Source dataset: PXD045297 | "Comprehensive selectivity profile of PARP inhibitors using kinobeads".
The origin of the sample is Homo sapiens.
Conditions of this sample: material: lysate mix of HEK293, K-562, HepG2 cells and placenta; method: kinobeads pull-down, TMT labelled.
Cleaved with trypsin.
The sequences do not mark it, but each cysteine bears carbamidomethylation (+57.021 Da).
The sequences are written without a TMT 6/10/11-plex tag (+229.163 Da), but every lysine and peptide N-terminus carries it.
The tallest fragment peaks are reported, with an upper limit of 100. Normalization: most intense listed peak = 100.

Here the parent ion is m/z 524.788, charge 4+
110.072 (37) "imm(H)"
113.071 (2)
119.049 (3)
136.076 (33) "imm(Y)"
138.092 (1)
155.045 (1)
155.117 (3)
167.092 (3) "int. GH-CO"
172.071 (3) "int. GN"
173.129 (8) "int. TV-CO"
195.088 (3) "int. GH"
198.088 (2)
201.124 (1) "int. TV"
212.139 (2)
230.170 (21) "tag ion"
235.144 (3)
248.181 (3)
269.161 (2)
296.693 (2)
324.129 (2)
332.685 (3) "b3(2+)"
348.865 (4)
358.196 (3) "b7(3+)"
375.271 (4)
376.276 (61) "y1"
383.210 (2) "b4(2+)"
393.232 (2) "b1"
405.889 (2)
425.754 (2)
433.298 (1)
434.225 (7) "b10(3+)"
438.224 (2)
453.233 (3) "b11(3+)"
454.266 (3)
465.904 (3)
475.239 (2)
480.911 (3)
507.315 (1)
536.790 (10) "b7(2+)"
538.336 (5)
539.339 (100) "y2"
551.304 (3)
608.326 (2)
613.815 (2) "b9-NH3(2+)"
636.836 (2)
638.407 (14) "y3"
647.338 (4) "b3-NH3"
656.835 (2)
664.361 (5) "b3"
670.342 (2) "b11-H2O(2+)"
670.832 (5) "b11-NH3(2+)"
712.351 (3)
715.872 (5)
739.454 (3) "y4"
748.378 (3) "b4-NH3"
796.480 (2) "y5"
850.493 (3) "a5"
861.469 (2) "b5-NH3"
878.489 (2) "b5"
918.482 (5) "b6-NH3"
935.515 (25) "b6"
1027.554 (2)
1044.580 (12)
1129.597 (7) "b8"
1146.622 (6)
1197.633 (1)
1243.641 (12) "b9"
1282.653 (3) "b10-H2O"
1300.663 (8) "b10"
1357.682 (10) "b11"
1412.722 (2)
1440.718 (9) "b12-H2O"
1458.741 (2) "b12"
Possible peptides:
- YRDTLGHGNGGTVYK [near certain]
Theoretical neutral mass: 2095.1216 Da
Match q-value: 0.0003
Protein match: Dual specificity mitogen-activated protein kinase kinase 5 (MAP2K5, Q13163)
Position in protein: 168-182
Stretches of unproven order: R2-D3